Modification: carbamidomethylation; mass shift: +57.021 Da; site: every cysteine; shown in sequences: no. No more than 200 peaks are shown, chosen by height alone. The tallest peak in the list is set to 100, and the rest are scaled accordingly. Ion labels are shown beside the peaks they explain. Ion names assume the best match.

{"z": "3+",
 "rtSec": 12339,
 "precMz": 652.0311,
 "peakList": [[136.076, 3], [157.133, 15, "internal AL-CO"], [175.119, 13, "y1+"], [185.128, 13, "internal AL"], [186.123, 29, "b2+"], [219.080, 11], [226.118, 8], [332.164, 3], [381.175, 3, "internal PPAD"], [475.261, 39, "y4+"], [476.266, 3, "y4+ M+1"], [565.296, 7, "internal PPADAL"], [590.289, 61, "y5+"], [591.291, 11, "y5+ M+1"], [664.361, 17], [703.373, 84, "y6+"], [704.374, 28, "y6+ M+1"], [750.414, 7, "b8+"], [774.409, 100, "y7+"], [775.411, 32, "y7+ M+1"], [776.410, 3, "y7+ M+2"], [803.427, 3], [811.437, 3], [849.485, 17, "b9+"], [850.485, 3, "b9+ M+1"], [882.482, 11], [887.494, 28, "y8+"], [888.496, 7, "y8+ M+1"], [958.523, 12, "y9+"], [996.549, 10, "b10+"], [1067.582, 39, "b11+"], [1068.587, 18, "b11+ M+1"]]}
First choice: GKPPADALVFAIAIDSNVR
Match confidence: 99%
Alternatives: none
Elemental formula: C88H144N24O26
Calculated mass: 1953.0684 Da
Explained intensity: 91%
Bonds covered: 10 of 18
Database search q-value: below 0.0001
Source protein: Dipeptide ABC transporter-periplasmic binding protein (dppA-I, Q88PG8)
Residues: 243-261
Protein's organism: Pseudomonas putida

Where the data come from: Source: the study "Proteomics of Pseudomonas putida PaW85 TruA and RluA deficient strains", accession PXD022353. Organism: Pseudomonas putida KT2440. The digesting enzyme was trypsin. Measurements were performed with LTQ Orbitrap XL as the instrument.